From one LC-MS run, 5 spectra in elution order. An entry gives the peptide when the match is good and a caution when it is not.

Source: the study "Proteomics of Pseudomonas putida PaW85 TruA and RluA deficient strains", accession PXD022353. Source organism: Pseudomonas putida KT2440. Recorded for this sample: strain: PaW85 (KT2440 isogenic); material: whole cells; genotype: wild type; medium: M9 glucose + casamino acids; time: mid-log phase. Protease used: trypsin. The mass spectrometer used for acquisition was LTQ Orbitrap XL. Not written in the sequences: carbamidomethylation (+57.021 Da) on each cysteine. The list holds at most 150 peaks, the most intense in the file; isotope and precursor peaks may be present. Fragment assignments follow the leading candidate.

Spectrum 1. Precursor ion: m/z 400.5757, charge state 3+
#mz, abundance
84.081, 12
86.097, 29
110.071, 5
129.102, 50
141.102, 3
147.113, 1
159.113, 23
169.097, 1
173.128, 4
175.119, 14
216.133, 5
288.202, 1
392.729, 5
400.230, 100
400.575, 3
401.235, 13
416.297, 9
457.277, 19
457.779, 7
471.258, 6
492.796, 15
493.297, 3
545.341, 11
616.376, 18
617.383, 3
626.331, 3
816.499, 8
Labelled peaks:
m/z 129.102: y1-H2O
m/z 86.097: imm. L/I
m/z 457.277: y8²⁺
m/z 616.376: y5
m/z 492.796: y9²⁺
m/z 84.081: imm. K-NH3
m/z 545.341: y4
m/z 416.297: y3
m/z 816.499: y7
m/z 457.779: y8²⁺ isotope
m/z 471.258: b5
m/z 216.133: b2
m/z 617.383: y5 isotope
m/z 493.297: y9²⁺ isotope
m/z 400.575: p³⁺
m/z 141.102: AP-CO internal
m/z 147.113: y1
m/z 169.097: AP internal
Ranking:
1) SKAPSLAELRK	99%
Chemical formula: C52H94N16O16
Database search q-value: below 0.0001
Species: Pseudomonas putida

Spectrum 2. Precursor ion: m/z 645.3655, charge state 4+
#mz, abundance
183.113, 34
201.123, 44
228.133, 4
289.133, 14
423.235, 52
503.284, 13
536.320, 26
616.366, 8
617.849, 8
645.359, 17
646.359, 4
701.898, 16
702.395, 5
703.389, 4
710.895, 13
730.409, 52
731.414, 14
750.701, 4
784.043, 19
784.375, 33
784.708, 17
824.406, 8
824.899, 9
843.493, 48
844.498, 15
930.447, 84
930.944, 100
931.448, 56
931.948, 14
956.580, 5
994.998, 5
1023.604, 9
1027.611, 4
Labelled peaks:
m/z 730.409: y6
m/z 843.493: y7
m/z 701.898: b14-H2O²⁺
m/z 844.498: y7 isotope
m/z 731.414: y6 isotope
m/z 710.895: b14²⁺
m/z 503.284: y4
m/z 1023.604: b10
m/z 616.366: y5
m/z 617.849: b12²⁺
m/z 702.395: b14-H2O²⁺ isotope
m/z 956.580: y8
m/z 1027.611: y9
Ranking:
1) LTGNAIRVPTPNVSMAILNLNLEK	90%
Chemical formula: C113H196N32O34S
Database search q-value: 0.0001
Species: Pseudomonas putida

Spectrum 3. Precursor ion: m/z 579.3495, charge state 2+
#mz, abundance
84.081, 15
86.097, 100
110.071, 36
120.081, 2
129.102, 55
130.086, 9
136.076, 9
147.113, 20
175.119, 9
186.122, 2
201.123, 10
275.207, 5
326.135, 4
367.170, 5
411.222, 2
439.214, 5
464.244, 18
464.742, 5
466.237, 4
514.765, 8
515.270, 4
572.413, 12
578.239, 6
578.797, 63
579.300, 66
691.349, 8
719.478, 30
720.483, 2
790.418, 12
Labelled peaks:
m/z 86.097: imm. L/I
m/z 129.102: y1-H2O
m/z 719.478: y6
m/z 147.113: y1
m/z 84.081: imm. K-NH3
m/z 572.413: y5
m/z 130.086: y1-NH3
m/z 439.214: b4
m/z 275.207: y2
m/z 326.135: b3
m/z 720.483: y6 isotope
m/z 411.222: a4
m/z 120.081: imm. F
Ranking:
1) (-17.03)-QDVIFALLKK	99%
Chemical formula: C56H92N12O14
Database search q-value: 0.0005
Species: Pseudomonas putida

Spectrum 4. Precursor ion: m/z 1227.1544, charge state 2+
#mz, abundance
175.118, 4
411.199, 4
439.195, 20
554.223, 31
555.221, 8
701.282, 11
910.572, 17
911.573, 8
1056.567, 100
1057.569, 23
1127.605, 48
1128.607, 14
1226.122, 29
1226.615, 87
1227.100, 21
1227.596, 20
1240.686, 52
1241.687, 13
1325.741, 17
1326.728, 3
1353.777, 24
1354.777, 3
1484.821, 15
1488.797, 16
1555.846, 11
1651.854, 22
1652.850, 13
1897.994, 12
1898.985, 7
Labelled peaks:
m/z 1056.567: y10
m/z 1240.686: y12
m/z 1127.605: y11
m/z 1353.777: y13
m/z 1057.569: y10 isotope
m/z 1651.854: y16-H2O
m/z 1484.821: y14
m/z 1128.607: y11 isotope
m/z 1652.850: y16-H2O isotope
m/z 1241.687: y12 isotope
m/z 1897.994: y19
m/z 1555.846: y15
m/z 1898.985: y19 isotope
m/z 175.118: y1
m/z 1326.728: b13
m/z 1354.777: y13 isotope
Ranking:
1) SILELGGNNAMILAPSADLDLAVR	90%
Chemical formula: C106H181N29O35S
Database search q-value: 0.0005
Species: Pseudomonas putida

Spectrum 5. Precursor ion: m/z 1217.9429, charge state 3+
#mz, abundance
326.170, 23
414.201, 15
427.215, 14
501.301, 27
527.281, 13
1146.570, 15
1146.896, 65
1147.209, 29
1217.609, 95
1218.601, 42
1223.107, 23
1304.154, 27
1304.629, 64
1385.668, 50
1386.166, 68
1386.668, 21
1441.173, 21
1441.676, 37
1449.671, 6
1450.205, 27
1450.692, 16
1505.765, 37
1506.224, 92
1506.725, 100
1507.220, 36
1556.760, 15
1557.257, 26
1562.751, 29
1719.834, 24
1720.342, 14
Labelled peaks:
m/z 1506.725: y24²⁺ isotope
m/z 1506.224: y24²⁺
m/z 1386.166: y22²⁺ isotope
m/z 1385.668: y22²⁺
m/z 1441.676: y23-NH3²⁺ isotope
m/z 1507.220: y24²⁺ 2nd isotope
m/z 1304.154: y21²⁺
m/z 1557.257: y25²⁺ isotope
m/z 326.170: PDL internal
m/z 1441.173: y23-NH3²⁺
m/z 1386.668: y22²⁺ 2nd isotope
m/z 1556.760: y25²⁺
m/z 427.215: b4
m/z 1449.671: y23²⁺
Ranking:
1) LTPDLTLQYYYSNLEDFYKQHFLGATHVFK	60%
2) anything else	40%